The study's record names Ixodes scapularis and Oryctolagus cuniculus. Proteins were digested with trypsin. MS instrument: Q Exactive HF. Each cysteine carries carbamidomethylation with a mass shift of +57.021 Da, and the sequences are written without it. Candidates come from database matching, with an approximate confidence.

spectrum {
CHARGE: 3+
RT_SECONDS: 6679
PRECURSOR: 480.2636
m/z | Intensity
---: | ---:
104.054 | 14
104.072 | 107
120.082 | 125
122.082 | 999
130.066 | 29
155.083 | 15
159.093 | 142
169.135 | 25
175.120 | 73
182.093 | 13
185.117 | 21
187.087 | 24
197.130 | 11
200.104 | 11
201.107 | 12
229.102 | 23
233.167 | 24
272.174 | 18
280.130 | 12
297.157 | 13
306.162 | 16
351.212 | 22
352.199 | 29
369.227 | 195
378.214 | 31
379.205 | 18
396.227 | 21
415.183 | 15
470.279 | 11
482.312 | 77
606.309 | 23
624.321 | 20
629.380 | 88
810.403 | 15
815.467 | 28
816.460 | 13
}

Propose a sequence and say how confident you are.
QAPVPMWFIPPR (very strong)

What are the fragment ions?
175.120 [y1 +R]; 272.174 [y2 +P]; 369.227 [y3 +P]; 185.117 [y3++]; 482.312 [y4 +I]; 629.380 [y5 +F]; 815.467 [y6 +W]; 200.104 [b2 +QA]; 297.157 [b3 +P]; 396.227 [b4 +V]; 624.321 [b6 +PM]; 810.403 [b7 +W]; 352.199 [y3-NH3]; 182.093 [b2-H2O]; 280.130 [b3-NH3]; 378.214 [b4-H2O]; 606.309 [b6-H2O]; 169.135 [internal PV-CO]; 197.130 [internal PV]; 201.107 [internal PM-CO]; 229.102 [internal PM]; 415.183 [internal PMW]; 104.054 [immonium M]; 120.082 [immonium F]; 159.093 [immonium W]

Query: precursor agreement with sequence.
The m/z should be 480.2603 in theory, so the error is +6.8 ppm.